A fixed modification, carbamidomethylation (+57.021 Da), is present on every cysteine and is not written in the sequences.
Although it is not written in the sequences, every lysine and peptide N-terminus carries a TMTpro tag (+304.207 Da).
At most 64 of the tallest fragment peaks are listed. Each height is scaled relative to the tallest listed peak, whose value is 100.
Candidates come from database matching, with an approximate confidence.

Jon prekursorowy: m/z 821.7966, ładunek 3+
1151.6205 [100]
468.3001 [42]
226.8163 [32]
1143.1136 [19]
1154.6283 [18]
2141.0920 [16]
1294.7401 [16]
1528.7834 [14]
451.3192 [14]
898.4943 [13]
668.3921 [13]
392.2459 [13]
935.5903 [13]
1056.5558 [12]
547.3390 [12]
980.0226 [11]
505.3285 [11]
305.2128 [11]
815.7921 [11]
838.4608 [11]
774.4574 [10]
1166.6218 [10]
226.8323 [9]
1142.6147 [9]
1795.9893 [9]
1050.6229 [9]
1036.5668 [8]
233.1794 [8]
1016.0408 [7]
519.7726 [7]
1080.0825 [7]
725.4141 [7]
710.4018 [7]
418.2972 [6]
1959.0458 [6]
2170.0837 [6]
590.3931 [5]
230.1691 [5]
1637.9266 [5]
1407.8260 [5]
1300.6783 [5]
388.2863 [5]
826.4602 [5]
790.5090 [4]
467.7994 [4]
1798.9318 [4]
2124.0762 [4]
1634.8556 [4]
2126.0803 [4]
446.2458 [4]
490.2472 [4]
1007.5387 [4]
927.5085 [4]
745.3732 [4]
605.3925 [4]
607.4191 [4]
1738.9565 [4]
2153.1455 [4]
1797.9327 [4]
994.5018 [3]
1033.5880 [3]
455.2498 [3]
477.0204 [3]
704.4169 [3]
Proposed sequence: SLYGTTEIMLDQSIRK (0.99)
Chemical formula: C96[13C]14H185N23[15N]4O33S; Mass error: -0.8 ppm; Intensity explained: 59%; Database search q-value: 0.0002; Protein: Putative serine protease (Bd2535, Q6MK75); Position in protein: 185-200; Neutral mass: 2462.368 Da; Residues the ladder does not order: Q12-I14
Identified fragments:
| m/z | ion |
|---|---|
| 1151.6205 | b8-H2O |
| 468.3001 | y5^2 |
| 1294.7401 | y8 |
| 1528.7834 | b11 |
| 451.3192 | y1 |
| 898.4943 | y13^2 |
| 668.3921 | b3 |
| 392.2459 | b1 |
| 935.5903 | y5 |
| 1056.5558 | b7 |
| 980.0226 | y14^2 |
| 505.3285 | b2 |
| 305.2128 | whole tag |
| 815.7921 | p-H2O^3 |
| 1795.9893 | y13 |
| 1050.6229 | y6 |
| 1036.5668 | y15^2 |
| 725.4141 | b4 |
| 1959.0458 | y14 |
| 590.3931 | y2-NH3 |
| 1637.9266 | y11 |
| 1407.8260 | y9 |
| 1300.6783 | b9 |
| 826.4602 | b5 |
| 790.5090 | y4-NH3 |
| 927.5085 | b6 |
| 607.4191 | y2 |
| 1738.9565 | y12 |
| 1033.5880 | y6-NH3 |
| 704.4169 | y9^2 |

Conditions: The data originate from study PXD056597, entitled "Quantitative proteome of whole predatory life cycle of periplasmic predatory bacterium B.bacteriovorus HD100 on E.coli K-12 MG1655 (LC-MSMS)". Sampled organism(s): Bdellovibrio bacteriovorus HD100. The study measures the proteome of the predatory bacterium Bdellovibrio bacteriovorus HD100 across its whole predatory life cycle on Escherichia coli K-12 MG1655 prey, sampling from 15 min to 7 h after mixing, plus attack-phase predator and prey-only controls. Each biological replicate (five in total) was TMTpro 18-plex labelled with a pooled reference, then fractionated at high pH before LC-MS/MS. Sample details: strain: HD100 and K-12 MG1655; material: cell pellet; genotype: wild type; medium: Ca/HEPES buffer. Protease: trypsin. Instrument | Orbitrap Fusion Lumos.